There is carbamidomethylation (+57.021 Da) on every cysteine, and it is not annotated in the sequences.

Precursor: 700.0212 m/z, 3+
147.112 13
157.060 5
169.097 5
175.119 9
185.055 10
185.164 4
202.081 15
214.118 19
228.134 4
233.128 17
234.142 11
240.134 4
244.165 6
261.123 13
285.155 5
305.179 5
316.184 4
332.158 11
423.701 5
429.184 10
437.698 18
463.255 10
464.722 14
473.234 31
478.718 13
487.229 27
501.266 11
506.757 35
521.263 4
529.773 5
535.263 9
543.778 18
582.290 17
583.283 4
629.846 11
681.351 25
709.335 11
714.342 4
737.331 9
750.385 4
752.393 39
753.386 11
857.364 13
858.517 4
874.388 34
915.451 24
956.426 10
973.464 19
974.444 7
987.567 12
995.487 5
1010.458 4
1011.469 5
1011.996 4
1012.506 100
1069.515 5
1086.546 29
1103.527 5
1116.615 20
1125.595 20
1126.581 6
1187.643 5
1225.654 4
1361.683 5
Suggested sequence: SNNNAVHHVLPYAVNYASK
Match probability: 99%
Not ruled out: none found
PTMs: none; Elemental formula: C93H140N28O28; Error: +1.2 ppm; Share of listed intensity explained: 73%; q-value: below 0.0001; Measured neutral mass: 2097.042 Da
Peaks accounted for: 147.11 = y1; 185.06 = b2-NH3; 202.08 = b2; 214.12 = int. VN; 233.13 = int. PY-CO; 234.14 = y2; 261.12 = int. PY; 285.16 = int. NAV; 305.18 = y3; 332.16 = int. PYA; 429.18 = b8-NH3++; 437.70 = b8++; 478.72 = b9-NH3++; 487.23 = b9++; 506.76 = y9++; 535.26 = b10-NH3++; 543.78 = b10++; 582.29 = y5; 681.35 = y6; 709.34 = a7; 737.33 = b7; 750.39 = b14-NH3++; 752.39 = y7; 857.36 = b8-NH3; 874.39 = b8; 915.45 = y8; 956.43 = b9-NH3; 973.46 = b9; 995.49 = y9-NH3; 1012.51 = y9; 1069.52 = b10-NH3; 1086.55 = b10; 1125.60 = y10

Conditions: The sample originates from Nasonia vitripennis. The digestion used trypsin. Instrument | Q Exactive HF.